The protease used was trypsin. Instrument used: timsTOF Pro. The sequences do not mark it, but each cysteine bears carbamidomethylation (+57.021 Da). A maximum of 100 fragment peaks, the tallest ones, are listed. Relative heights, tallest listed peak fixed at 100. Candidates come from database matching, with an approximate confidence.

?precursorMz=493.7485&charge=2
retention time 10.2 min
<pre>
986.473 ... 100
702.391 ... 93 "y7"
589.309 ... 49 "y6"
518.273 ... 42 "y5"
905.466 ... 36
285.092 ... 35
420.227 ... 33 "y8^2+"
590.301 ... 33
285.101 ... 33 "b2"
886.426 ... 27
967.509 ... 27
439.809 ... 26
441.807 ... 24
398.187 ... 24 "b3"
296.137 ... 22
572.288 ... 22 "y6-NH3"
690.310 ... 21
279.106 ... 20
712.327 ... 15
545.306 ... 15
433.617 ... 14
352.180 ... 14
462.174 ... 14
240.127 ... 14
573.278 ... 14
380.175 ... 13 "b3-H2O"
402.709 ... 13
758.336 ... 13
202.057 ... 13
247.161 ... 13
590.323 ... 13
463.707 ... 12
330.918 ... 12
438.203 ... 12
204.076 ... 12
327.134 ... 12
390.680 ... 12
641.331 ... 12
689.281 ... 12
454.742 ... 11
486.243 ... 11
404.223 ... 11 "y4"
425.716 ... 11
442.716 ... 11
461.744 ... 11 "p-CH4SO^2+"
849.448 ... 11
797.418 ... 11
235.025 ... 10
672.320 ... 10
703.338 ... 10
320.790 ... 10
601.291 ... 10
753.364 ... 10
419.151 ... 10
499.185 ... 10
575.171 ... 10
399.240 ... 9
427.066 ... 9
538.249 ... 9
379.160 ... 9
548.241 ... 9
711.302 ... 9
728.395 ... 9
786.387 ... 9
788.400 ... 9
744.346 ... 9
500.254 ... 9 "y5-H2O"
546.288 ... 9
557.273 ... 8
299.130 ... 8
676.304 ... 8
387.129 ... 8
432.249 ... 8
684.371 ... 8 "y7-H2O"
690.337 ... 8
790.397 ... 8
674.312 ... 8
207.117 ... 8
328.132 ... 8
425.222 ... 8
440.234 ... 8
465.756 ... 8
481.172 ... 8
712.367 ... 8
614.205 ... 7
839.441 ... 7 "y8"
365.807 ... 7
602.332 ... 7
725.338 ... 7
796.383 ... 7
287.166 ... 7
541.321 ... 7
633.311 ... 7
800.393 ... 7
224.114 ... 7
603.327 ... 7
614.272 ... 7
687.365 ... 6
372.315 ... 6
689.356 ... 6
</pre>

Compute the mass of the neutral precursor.
Subtract 1.00728 from the m/z and multiply the result by 2: 985.482 Da.

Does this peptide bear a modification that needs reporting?
Yes, specifically oxidation on M1.

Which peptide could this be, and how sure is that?
M[+15.9949]HIANGTAR
Confidence in the match: 99%